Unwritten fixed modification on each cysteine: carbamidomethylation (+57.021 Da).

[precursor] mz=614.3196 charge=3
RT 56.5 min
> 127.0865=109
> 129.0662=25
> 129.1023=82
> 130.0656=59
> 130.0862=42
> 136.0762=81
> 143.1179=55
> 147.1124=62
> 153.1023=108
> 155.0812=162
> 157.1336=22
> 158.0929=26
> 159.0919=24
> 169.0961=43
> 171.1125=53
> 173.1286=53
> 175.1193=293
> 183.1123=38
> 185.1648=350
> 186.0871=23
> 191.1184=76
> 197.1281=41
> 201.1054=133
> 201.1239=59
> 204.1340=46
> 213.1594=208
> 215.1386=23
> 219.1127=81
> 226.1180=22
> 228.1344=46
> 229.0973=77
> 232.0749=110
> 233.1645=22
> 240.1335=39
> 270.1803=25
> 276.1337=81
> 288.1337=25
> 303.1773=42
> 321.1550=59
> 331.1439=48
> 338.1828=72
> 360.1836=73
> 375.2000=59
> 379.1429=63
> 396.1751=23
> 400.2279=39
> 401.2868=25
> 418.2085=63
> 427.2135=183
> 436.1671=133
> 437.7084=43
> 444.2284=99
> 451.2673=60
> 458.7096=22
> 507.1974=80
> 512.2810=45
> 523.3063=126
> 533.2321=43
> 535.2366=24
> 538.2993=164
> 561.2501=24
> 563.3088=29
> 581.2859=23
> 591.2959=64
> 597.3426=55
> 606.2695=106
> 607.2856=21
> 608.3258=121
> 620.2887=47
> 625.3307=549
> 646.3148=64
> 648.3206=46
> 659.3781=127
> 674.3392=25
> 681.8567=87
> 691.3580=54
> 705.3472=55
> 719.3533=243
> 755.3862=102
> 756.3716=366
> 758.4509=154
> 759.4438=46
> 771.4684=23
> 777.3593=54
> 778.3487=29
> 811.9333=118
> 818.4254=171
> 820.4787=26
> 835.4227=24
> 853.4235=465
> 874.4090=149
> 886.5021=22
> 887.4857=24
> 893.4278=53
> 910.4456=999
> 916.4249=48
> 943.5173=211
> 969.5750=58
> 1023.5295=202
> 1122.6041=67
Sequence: LVACFQVIGPMSSIYR (0.99)
Mods: only the fixed ones; Theoretical neutral mass: 1839.9375 Da; Precursor mass error: -0.3 ppm; Source protein: Divalent cation tolerance protein (FRAAL2149, Q0RNT8); Location: 32-47; Order not shown by the fragments: L1-V2, A3-C4
Ions assigned: 127.09: internal-GP-CO, 136.08: Imm-Y, 143.12: internal-VA-CO, 155.08: internal-GP, 158.09: y1-NH3, 171.11: internal-VA, 173.13: internal-SI-CO, 175.12: y1, 183.11: internal-SI-H2O, 185.16: a2, 201.12: internal-SI, 213.16: b2, 228.13: internal-QV, 232.07: internal-AC, 270.18: internal-VIG, 276.13: internal-FQ, 321.16: y2-NH3, 331.14: internal-VAC, 338.18: y2, 375.20: internal-FQV, 379.14: internal-ACF, 418.21: y7-H2O^2, 427.21: y7^2, 436.17: internal-CFQ, 444.23: b4, 451.27: y3, 535.24: internal-CFQV, 538.30: y4, 591.30: b5, 625.33: y5, 691.36: a6, 719.35: b6, 756.37: y6, 818.43: b7, 853.42: y7, 893.43: y8-NH3, 910.45: y8, 1023.53: y9, 1122.60: y10

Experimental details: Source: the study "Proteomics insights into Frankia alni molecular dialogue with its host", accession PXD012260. Source organism: Frankia alni ACN14a. Proteomic profiling of the nitrogen-fixing actinobacterium Frankia alni ACN14a to define proteins involved in its molecular dialogue with its actinorhizal plant host. Conditions of this sample: strain: ACN14a. Protease for the digest: trypsin. The instrument was Q Exactive.